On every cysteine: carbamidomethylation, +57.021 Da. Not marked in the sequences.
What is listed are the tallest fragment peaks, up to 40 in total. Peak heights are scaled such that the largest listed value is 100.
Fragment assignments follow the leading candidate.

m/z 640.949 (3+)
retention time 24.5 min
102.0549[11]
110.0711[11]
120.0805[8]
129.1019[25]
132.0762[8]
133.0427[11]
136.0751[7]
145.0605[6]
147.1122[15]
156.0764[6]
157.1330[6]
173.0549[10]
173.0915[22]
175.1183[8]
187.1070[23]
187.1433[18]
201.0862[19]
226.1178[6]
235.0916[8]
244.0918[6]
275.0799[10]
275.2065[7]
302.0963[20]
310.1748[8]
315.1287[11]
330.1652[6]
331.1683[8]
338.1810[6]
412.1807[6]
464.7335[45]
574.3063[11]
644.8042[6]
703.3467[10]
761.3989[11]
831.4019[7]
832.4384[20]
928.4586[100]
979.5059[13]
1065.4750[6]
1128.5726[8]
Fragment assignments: y1 175.1183 | y2 338.1810 | y4 574.3063 | y5 703.3467 | y6 831.4019 | y7 928.4586 | y7++ 464.7335 | y9 1128.5726 | y10++ 644.8042 | b2 201.0862 | b3 315.1287 | a2 173.0915 | int PQ 226.1178 | int EN 244.0918 | int NC 275.0799 | Imm-E 102.0549 | Imm-H 110.0711 | Imm-C(cam) 133.0427 | Imm-Y 136.0751
Match: AENCTGCSIPQEHVYR 99%
Molecular formula: C78H121N25O28S2
Monoisotopic mass: 1919.8254 Da
Backbone bonds with an ion: 10 of 15
Protein: Medium-chain acyl-CoA ligase ACSF2, mitochondrial-like isoform X1 (LOC116289396, A0A6P8HHW4)
Location: 297-312
Measured neutral mass: 1919.825 Da
Residues whose order the peaks leave open: A1-E2, C4-G6, S8-I9, H13-V14

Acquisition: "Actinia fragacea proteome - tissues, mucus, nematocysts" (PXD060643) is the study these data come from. Material from Actinia fragacea was analysed. The sample: extract: SDT buffer protein extract, trypsin digest. Proteins were digested with trypsin. Recorded on Q Exactive HF.